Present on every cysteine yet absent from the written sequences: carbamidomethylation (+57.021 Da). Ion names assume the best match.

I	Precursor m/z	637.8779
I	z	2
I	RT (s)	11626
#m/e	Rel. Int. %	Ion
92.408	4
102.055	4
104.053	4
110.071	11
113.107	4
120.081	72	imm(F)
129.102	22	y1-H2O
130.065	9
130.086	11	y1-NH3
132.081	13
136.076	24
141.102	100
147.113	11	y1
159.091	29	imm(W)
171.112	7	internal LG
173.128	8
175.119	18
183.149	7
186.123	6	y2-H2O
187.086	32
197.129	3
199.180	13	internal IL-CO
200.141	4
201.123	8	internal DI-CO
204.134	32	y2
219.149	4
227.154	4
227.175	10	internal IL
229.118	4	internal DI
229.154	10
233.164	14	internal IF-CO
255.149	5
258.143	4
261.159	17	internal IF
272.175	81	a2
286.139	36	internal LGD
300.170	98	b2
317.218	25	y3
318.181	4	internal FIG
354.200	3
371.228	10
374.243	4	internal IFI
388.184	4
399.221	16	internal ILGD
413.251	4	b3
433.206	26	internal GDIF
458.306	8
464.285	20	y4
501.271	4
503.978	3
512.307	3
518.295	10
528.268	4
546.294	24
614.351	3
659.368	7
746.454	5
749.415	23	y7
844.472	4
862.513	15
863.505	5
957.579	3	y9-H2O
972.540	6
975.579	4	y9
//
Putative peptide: LWILGDIFIGK (prob. 0.99)
Modifications: none
Matched intensity: 61%
Cleavages seen: 7 of 10
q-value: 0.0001
Residues the ladder does not order: L1-W2, G5-I7

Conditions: The sample derives from Schistosoma mansoni. Sample details: material: male head; time: adult, 45 days after mouse infection; sex: male. Cleavage enzyme: trypsin.